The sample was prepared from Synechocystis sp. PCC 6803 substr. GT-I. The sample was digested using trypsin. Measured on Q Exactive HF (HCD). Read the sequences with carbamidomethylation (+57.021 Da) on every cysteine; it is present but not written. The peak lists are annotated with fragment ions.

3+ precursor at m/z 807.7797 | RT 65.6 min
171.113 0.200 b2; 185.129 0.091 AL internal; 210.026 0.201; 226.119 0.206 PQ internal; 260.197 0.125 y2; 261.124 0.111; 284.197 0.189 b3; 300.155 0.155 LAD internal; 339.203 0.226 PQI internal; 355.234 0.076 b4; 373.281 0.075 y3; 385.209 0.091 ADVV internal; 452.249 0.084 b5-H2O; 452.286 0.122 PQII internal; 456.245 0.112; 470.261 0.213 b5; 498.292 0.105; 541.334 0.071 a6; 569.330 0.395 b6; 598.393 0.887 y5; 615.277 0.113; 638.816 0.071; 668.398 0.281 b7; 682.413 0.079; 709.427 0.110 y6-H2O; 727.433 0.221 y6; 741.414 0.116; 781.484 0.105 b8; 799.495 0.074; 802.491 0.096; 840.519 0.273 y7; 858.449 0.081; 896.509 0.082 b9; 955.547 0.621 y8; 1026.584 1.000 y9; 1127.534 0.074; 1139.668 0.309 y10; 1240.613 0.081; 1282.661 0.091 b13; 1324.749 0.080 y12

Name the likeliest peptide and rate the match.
{"VALADVVLDNSGQIADLEPQIIK": "firm, 99%"}

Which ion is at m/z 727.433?
m/z 727.433 is labelled y6, which refers to the last 6 residues (EPQIIK), charge 1+.

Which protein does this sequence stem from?
Dephospho-CoA kinase (coaE, Q55515), residues 174 to 196.

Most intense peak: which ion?
The ion y9 gives the peak at m/z 1026.584; it corresponds to the last 9 residues (ADLEPQIIK), charge 1+.